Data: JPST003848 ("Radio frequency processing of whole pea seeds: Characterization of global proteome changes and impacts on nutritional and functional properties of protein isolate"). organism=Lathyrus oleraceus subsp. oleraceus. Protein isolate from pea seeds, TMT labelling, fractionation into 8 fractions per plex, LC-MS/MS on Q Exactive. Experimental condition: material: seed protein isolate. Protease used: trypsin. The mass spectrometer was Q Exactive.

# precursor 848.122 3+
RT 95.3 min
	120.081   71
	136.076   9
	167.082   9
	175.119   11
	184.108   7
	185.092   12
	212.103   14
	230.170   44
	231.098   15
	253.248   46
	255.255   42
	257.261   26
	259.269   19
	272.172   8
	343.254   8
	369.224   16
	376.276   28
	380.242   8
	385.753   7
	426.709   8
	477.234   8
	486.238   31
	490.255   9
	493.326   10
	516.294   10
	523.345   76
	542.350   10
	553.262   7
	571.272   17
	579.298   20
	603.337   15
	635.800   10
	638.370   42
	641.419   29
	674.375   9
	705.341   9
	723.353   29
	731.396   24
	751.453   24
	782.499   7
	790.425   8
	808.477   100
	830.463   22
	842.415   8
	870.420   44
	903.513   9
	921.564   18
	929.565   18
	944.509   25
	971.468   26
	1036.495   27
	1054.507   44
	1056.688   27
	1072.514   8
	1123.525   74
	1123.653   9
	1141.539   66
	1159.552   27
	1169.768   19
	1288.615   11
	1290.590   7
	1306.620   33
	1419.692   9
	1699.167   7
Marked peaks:
- immonium F, 120.081
- tag ion, 230.170
- y1, 376.276
- y2, 523.345
- b3, 579.298
- y3, 638.370
- b5-H2O, 705.341
- b5, 723.353
- y4, 751.453
- y5, 808.477
- b6, 870.420
- y6, 921.564
- b7, 971.468
- b8-H2O, 1054.507
- b8, 1072.514
- y8, 1123.653
- b9-H2O, 1141.539
- b9, 1159.552
- b10-H2O, 1288.615
- b10, 1306.620
- b11, 1419.692
Best candidate: (tmt)-FSDGSFTTSFITTIGIDFK(tmt)
P(correct): 0.99
Lower-ranked matches: none in contention
Molecular formula: C113[13C]8H182N22[15N]2O35 | Theoretical neutral mass: 2541.3409 Da | Bonds covered: 14 of 18 | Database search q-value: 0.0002 | Precursor neutral mass: 2541.344 Da | Order taken from the database: F1-D3, G4-S5